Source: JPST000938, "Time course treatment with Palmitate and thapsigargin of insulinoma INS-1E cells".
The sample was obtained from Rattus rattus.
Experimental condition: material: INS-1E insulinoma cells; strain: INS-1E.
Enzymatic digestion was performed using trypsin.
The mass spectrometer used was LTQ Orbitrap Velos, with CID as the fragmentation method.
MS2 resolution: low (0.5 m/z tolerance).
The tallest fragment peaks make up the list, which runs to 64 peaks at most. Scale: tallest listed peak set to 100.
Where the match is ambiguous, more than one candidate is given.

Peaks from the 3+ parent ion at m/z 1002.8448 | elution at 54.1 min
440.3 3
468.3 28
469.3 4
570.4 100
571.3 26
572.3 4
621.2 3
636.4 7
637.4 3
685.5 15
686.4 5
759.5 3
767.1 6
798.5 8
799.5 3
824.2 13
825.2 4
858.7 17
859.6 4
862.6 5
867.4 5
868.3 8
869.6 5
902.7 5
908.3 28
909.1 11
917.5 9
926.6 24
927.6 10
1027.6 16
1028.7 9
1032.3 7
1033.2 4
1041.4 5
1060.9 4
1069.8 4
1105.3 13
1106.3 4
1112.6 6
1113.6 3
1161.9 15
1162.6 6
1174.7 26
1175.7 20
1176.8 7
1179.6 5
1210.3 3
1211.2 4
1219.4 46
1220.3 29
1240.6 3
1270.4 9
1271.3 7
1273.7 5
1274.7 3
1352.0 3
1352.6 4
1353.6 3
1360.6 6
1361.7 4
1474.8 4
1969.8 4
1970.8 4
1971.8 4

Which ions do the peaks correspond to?
mz,ion
570.4,y5
798.5,y7 +LD
869.6,y8 +A
926.6,y9 +G
1027.6,y10 +T
1174.7,y11 +F
1273.7,y12 +V
1474.8,y14 +NS
1270.4,y23++
468.3,b1 +(itraq8)-Y
636.4,b3 +PA
862.6,b5 +PE
1112.6,b7 +HL
767.1,b10++ +QEY
824.2,b11++ +N
1069.8,b16++
1105.3,b17++ +A
1161.9,b18++ +L
1219.4,b19++ +D
858.7,b12-H2O++
908.3,b13-H2O++
1032.3,b15-H2O++
1210.3,b19-H2O++
440.3,a1
685.5,y6 or b9++
469.3,b1 isotope
571.3,y5 isotope
799.5,y7 isotope
927.6,y9 isotope
1028.7,y10 isotope
1113.6,b7 isotope
1175.7,y11 isotope
1274.7,y12 isotope

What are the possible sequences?
(itraq8)-YPAPEHLQEYNSVFTGALDPGLQR (very high, 99%)

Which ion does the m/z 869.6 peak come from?
The identity of the m/z 869.6 peak is y8: the last 8 residues (ALDPGLQR), charge 1+.

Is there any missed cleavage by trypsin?
No site was missed.

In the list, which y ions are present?
y5, y7, y8, y9, y10, y11, y12, y14 and y23.

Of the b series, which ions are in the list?
b1, b3, b5, b7, b10, b11, b16, b17, b18 and b19.